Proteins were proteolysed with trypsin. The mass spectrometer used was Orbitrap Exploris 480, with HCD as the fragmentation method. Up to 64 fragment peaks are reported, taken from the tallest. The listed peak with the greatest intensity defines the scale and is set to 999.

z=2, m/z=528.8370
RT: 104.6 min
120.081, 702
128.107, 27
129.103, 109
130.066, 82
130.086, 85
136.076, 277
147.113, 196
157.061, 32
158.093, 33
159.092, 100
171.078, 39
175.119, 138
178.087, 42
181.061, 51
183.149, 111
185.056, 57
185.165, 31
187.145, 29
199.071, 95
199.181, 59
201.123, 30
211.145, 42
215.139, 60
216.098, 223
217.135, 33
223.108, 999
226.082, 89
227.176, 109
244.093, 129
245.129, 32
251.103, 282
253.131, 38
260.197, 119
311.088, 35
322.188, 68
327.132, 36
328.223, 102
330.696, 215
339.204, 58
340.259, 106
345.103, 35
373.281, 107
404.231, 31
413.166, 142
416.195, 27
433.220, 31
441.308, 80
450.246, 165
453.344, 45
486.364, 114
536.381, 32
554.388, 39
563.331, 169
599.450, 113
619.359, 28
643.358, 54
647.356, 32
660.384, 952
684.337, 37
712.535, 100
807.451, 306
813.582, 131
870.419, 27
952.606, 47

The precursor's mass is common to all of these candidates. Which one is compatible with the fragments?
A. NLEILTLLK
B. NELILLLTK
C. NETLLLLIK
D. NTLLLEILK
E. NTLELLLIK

C, i.e. NETLLLLIK.

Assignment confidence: 0.99
Annotated peaks: 147.113 y1, 260.197 y2, 373.281 y3, 486.364 y4, 599.450 y5, 712.535 y6, 813.582 y7, 244.093 b2, 129.103 y1-H2O, 130.086 y1-NH3, 226.082 b2-H2O, 327.132 b3-H2O, 216.098 a2
Likely interfering peptide: SYFPIQFR (2+, m/z 529.28): 175.119 y1, 251.103 b2, 322.188 y2, 450.246 y3, 563.331 y4, 660.384 y5, 807.451 y6